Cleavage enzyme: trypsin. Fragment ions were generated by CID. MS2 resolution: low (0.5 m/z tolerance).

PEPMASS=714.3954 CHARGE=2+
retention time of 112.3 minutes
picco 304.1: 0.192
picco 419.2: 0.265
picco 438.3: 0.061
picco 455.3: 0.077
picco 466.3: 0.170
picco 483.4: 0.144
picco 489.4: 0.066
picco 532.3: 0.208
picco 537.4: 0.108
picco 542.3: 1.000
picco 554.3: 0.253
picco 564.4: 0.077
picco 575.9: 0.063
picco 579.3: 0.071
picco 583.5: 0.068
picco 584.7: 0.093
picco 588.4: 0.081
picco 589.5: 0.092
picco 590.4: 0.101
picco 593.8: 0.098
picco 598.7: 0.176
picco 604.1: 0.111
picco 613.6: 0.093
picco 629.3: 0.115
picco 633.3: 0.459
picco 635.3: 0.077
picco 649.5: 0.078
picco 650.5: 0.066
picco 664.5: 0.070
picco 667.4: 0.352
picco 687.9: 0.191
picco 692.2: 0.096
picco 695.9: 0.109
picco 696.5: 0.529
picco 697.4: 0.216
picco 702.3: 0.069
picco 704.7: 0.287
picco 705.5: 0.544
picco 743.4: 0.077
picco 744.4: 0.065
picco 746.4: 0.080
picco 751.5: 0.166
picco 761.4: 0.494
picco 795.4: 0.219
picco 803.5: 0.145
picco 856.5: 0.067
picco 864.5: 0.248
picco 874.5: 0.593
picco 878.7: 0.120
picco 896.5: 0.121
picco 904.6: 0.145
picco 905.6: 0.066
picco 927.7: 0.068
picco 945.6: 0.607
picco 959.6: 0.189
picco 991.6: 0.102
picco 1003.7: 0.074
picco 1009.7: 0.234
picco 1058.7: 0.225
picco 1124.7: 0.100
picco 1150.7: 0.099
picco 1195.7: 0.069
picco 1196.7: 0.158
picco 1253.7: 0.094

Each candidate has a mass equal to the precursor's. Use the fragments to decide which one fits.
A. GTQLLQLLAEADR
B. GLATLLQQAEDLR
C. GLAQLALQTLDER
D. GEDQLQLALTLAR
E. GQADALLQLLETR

Option C. b and y ions with a match: 2 for A, 6 for B, 18 for C, 1 for D and 1 for E.

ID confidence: 99%
Labelled peaks:
304.1	y2
419.2	y3
455.3	a5
466.3	b5-NH3
483.4	b5
532.3	y4
537.4	b6-NH3
554.3	b6
593.8	y10++
629.3	y11++
633.3	y5
649.5	b7-H2O
667.4	b7
705.5	precursor-H2O++
743.4	y6-H2O
761.4	y6
795.4	b8
856.5	y7-H2O
874.5	y7
896.5	b9
945.6	y8
991.6	b10-H2O
1009.7	b10
1058.7	y9
1124.7	b11
1253.7	b12